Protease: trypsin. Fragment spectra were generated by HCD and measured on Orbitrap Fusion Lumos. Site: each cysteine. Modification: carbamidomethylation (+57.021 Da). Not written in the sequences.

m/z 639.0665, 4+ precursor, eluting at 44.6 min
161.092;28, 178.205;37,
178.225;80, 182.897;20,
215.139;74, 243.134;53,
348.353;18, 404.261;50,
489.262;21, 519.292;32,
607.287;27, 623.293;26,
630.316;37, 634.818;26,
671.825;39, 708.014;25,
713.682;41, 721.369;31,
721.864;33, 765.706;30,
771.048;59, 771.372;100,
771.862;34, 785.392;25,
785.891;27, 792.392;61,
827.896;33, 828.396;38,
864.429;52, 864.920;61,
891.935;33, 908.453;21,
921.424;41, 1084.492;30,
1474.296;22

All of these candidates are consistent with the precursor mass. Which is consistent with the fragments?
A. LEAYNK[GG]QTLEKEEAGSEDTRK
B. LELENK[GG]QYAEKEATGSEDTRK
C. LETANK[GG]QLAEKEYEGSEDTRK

C, namely LETANK[GG]QLAEKEYEGSEDTRK.

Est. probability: 0.99
What each peak is: 404.261 is y3, 519.292 is y4, 792.392 is y7, 921.424 is y8, 1084.492 is y9, 771.372 is y13++, 827.896 is y14++, 891.935 is y15++, 713.682 is y17+++, 771.048 is y19+++, 243.134 is b2, 630.316 is y5-H2O, 215.139 is a2, 634.818 is prec-NH3++++, 828.396 is y14++ M+1